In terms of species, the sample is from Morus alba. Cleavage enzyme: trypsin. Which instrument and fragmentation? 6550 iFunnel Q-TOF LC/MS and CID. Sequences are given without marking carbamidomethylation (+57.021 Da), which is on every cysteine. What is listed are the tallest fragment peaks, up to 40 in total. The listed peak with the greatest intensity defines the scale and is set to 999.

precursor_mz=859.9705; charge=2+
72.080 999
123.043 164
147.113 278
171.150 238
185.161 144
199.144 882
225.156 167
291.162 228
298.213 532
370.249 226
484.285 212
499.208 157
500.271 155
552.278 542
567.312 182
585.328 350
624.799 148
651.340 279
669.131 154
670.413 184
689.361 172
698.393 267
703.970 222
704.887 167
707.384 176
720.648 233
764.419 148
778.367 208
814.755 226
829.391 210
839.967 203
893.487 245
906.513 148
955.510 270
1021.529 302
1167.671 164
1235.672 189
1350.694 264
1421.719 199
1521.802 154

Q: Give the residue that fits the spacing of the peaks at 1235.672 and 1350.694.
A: Here the gap is 115.022, a match for aspartate (D) with its residue mass of 115.027.

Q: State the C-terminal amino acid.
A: Lysine, i.e. K.

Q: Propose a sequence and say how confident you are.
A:
- VVVADTLQEIVFNSGK: 99%

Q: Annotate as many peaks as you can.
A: [(72.080, "imm(V)"), (199.144, "b2"), (552.278, "y5"), (298.213, "b3"), (585.328, "b6"), (1021.529, "y9"), (651.340, "y6"), (147.113, "y1"), (955.510, "b9"), (1350.694, "y12"), (893.487, "y8"), (171.150, "a2"), (291.162, "y3"), (484.285, "b5"), (1421.719, "y13"), (1235.672, "y11"), (567.312, "b6-H2O"), (1167.671, "b11"), (764.419, "y7")]